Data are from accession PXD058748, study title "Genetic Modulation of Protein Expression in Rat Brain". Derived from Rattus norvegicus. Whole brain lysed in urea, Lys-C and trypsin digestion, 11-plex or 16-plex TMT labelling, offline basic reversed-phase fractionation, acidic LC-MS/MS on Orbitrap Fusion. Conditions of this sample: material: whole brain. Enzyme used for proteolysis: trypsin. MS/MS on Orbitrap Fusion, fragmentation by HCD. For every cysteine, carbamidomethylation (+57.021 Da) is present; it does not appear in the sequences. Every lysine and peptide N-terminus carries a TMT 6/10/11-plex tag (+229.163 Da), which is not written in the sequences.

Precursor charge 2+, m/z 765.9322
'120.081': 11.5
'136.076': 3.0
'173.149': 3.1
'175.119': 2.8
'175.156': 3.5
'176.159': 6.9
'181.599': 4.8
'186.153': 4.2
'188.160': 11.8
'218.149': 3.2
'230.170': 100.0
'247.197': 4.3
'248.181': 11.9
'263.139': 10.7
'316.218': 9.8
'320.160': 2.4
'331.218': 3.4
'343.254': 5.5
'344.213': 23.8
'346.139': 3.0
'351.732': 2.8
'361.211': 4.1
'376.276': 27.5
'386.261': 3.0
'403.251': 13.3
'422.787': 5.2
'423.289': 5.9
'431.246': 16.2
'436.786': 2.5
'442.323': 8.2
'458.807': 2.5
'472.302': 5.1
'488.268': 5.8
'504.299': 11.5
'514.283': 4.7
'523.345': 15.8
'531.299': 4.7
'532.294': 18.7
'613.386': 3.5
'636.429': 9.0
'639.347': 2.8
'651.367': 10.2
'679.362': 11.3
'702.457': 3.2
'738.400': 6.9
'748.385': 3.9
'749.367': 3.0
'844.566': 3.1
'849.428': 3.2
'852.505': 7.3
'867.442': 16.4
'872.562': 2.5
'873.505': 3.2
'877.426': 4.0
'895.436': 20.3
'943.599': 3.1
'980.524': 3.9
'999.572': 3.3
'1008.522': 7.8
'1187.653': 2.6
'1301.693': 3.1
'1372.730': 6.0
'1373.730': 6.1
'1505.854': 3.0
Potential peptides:
  NSTFSELFK (prob. 99%)
PTMs: only the fixed ones
Formula: C65[13C]8H113N13[15N]2O20
Cleavages seen: 7 of 8
From protein: Transketolase (Tkt, P50137)
Protein's organism: Rattus norvegicus
Order taken from the database: S5-E6
Fragment assignments: immonium F 120.08, tag ion 230.17, a1 316.22, b1 344.21, y1 376.28, a2 403.25, b2 431.25, a3 504.30, b3-H2O 514.28, y2 523.35, b3 532.29, y3 636.43, a4 651.37, b4 679.36, b5-H2O 748.39, b5-NH3 749.37, y5 852.51, a6 867.44, b6-H2O 877.43, b6 895.44, a7 980.52, y6 999.57, b7 1008.52, y8 1187.65